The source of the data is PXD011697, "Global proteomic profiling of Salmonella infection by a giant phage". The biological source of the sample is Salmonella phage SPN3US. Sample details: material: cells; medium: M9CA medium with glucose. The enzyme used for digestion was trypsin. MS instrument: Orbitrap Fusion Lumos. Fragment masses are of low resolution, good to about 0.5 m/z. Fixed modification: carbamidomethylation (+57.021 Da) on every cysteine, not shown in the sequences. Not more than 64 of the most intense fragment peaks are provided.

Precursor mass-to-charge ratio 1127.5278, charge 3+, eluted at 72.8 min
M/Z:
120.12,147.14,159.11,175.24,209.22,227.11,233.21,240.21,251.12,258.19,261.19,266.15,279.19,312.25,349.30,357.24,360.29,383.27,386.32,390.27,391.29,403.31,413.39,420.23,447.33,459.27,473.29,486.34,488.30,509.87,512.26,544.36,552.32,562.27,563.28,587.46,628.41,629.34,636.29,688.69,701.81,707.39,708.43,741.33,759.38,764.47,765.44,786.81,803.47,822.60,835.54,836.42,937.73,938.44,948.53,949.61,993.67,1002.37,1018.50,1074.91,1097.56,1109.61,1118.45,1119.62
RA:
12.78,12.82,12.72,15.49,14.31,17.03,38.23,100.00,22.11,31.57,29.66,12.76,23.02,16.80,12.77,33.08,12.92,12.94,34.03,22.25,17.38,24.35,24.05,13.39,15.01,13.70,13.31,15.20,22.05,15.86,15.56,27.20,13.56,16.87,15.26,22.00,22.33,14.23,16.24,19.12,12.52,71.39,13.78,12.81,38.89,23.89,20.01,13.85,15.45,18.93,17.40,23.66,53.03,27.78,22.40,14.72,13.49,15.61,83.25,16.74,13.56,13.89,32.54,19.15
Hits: {"ASVVFTDSFNTAHQPGSTLGDETPVDYSAPNR": "fairly confident"}
Calculated monoisotopic mass: 3379.5593 Da
Mass error: +0.7 ppm
Intensity explained: 35%
Bond coverage: 10 of 31
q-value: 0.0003
From protein: Uncharacterized protein (SPN3US_0061, G5DEF4)
Location: 35-66
Taxon: Salmonella phage
Precursor neutral mass: 3379.562 Da
Order not fixed by the main ion series: A1-S2, F5-Q14, P15-E22, P24-D26, S28-A29, P30-N31
Annotated peaks: 120.12 (imm F); 159.11 (b2); 175.24 (y1); 240.21 (b3-H2O); 258.19 (b3); 357.24 (b4); 386.32 (y3); 486.34 (b5-H2O); 509.87 (y9++); 544.36 (y5); 707.39 (y6); 708.43 (y6 13C); 938.44 (y18++); 1018.50 (y9); 1119.62 (y10)